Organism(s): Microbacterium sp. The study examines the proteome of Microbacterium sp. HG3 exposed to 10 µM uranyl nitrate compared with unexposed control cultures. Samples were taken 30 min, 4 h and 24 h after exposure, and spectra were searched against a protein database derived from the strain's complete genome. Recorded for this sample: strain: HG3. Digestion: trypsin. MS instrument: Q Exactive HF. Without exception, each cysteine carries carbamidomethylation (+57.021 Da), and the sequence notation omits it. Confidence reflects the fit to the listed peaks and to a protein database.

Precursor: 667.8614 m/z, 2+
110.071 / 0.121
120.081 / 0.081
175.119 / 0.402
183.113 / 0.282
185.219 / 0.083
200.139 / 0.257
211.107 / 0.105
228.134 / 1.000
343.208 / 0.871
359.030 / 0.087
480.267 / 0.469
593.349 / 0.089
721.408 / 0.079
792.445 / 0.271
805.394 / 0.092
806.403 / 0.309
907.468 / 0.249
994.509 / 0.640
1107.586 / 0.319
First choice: LNLSDAQLHPAR - 99%
Calculated monoisotopic mass: 1333.7102 Da
Explained intensity: 84%
Measured neutral mass: 1333.708 Da
Residues whose order the peaks leave open: L1-N2, P10-A11
Peak assignments: 228.134 b2; 343.208 y3; 994.509 y9; 480.267 y4; 175.119 y1; 1107.586 y10; 792.445 y7; 200.139 a2; 907.468 y8; 110.071 imm H; 211.107 b2-17; 593.349 y5; 721.408 y6